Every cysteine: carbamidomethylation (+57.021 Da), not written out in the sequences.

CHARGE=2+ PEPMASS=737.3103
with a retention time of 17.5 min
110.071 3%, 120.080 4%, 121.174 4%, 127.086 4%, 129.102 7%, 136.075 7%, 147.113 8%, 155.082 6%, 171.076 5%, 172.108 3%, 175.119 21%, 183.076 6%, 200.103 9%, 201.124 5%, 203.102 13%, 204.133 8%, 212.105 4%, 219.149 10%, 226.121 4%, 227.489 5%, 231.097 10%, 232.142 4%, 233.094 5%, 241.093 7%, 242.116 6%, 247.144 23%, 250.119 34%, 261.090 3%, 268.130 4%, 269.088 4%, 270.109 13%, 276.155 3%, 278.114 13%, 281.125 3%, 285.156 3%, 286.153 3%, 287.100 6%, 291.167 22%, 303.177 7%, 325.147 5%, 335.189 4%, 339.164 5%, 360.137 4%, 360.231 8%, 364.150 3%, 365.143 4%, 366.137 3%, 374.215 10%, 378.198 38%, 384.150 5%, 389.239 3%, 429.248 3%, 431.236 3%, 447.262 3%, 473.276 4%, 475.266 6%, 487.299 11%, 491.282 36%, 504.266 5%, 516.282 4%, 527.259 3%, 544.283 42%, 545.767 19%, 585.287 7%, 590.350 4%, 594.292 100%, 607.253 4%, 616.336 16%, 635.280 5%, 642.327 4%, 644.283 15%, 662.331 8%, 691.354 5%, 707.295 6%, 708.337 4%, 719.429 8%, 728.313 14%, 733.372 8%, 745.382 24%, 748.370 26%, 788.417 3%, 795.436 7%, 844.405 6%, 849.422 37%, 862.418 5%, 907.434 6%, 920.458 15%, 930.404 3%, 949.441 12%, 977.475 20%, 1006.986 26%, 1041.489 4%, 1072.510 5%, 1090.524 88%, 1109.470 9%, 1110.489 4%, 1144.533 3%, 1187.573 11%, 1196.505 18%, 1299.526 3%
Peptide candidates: {"NYSCSEASADLEK": "90%"}
Chemical formula: C59H92N16O26S
Precursor mass error: -2.0 ppm
Bonds covered: 10 of 12
Taxon: Bos taurus
Measured neutral mass: 1472.606 Da
Peaks accounted for: 147.113 = y1; 276.155 = y2; 389.239 = y3; 504.266 = y4; 662.331 = y6; 733.372 = y7; 862.418 = y8; 949.441 = y9; 1109.470 = y10; 1196.505 = y11; 278.114 = b2; 365.143 = b3; 129.102 = y1-H2O; 844.405 = y8-H2O; 261.090 = b2-NH3; 250.119 = a2; 728.313 = prec-H2O^2; 136.075 = immonium Y

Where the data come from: Taxonomy: Bos taurus. Experimental condition: strain: Holstein; material: rumen epithelium. The peptides come from proteins digested with trypsin. MS/MS on Q Exactive HF, fragmentation by HCD.